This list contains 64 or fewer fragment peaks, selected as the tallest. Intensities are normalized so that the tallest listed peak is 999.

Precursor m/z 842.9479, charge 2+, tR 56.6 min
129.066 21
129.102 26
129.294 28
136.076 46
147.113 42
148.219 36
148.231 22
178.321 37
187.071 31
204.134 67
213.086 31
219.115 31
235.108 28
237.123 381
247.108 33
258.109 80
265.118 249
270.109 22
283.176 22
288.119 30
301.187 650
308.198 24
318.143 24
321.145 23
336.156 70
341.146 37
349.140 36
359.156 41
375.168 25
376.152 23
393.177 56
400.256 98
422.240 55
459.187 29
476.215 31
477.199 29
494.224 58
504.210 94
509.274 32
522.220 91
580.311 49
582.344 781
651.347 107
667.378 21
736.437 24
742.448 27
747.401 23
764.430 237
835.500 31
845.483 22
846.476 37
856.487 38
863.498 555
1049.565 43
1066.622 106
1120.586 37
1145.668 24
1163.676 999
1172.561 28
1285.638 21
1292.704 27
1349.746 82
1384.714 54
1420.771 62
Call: TYAGEPPLNSAAIVPGK
Match probability: 99%
Also possible: none close
PTMs: none | Calculated monoisotopic mass: 1683.8832 Da | Mass error: -1.1 ppm | Intensity explained: 74% | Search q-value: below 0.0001 | Neutral mass: 1683.881 Da | Order not fixed by the main ion series: T1-Y2, P7-L8, S10-A12
Peaks accounted for:
129.066: int. AG
129.102: y(1)-H2O
136.076: Y immonium
147.113: y(1)
187.071: int. GE
204.134: y(2)
235.108: int. YA
237.123: a(2)
247.108: b(2)-H2O
258.109: int. AGE
265.118: b(2)
283.176: y(3)-H2O
301.187: y(3)
308.198: int. PPL
318.143: b(3)-H2O
336.156: b(3)
375.168: b(4)-H2O
393.177: b(4)
400.256: y(4)
422.240: int. PPLN
494.224: a(5)
504.210: b(5)-H2O
509.274: int. PPLNS
522.220: b(5)
580.311: int. PPLNSA
582.344: y(12)²⁺
742.448: y(8)
856.487: y(9)
1066.622: y(11)
1145.668: y(12)-H2O
1163.676: y(12)
1172.561: b(12)
1285.638: b(13)
1349.746: y(14)
1384.714: b(14)
1420.771: y(15)

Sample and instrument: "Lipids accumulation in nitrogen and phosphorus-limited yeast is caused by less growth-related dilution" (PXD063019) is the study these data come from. Species in the dataset: Yarrowia lipolytica and Rhodotorula toruloides. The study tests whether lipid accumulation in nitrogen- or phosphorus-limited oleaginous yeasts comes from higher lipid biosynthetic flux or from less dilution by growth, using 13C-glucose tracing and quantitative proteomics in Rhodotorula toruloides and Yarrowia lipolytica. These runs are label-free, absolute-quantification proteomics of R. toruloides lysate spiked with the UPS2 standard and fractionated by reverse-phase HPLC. The sample: strain: IFO0880; material: cells; method: label-free data-dependent acquisition, Orbitrap Fusion Lumos. The peptides result from digestion with trypsin. Fragmentation type: HCD.